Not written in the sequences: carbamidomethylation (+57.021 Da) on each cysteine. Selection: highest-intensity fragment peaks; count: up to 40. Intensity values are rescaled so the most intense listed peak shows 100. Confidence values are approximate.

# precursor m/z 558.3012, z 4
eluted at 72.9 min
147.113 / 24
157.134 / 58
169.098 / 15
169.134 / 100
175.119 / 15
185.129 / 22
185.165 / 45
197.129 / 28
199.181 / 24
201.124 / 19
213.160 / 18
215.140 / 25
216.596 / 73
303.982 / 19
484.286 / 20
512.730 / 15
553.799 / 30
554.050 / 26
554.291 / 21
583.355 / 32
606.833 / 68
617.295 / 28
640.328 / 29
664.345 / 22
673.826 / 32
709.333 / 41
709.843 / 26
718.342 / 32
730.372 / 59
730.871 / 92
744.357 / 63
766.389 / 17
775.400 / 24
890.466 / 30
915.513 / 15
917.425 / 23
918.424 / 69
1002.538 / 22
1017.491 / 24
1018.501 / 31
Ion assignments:
  709.333 b12-18^2+
  583.355 y5
  718.342 b12^2+
  553.799 prec-18^4+
  709.843 b12-17^2+
  554.050 prec-17^4+
  215.140 a2
  147.113 y1
  484.286 y4
Peptide: ELEHALERNEVDLVVHSLK
Probability: 60%
Close rivals: none
Observed mass: 2229.176 Da

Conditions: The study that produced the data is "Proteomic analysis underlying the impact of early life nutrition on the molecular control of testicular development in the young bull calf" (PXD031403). In terms of species, the sample is from Bos taurus. Conditions of this sample: material: testes parenchyma. The protein sample was treated with trypsin for digestion. For these measurements the instrument was Q Exactive and fragmentation was done by HCD.